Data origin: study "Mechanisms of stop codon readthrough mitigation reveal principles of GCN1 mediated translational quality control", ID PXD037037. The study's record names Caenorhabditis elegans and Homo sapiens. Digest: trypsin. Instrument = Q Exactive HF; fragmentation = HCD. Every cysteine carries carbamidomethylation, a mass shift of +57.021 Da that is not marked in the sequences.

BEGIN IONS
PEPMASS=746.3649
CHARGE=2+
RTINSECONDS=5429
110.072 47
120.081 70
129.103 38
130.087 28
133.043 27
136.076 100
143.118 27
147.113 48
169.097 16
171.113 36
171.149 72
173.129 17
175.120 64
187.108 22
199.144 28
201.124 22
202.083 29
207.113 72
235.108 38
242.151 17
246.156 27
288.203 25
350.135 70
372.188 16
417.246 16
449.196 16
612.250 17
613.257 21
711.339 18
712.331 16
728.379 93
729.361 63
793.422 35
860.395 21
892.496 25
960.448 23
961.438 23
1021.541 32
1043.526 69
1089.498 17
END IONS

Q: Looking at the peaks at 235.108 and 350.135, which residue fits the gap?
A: The gap equals 115.027 and corresponds to aspartate (D), which has a residue mass of 115.027.

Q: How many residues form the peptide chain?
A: Number of residues: 13.

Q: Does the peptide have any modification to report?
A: No modification to report.

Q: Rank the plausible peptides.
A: SFDVGNNNNLEIR
Assignment confidence: secure, 99%
Lower-ranked matches: none

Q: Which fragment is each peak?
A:
| m/z | ion |
|---|---|
| 175.120 | y1 +R |
| 288.203 | y2 +I |
| 417.246 | y3 +E |
| 1043.526 | y9 |
| 235.108 | b2 +SF |
| 350.135 | b3 +D |
| 207.113 | a2 |
| 120.081 | F immonium |

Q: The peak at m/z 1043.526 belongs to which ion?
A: The peak at m/z 1043.526 is assigned to y9, which represents the last 9 residues (GNNNNLEIR), charge 1+.

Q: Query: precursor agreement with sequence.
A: The theoretical value, m/z 746.3630, yields a relative error of +2.6 ppm.

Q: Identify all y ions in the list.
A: y1, y2, y3 and y9.

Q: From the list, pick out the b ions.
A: b2 and b3.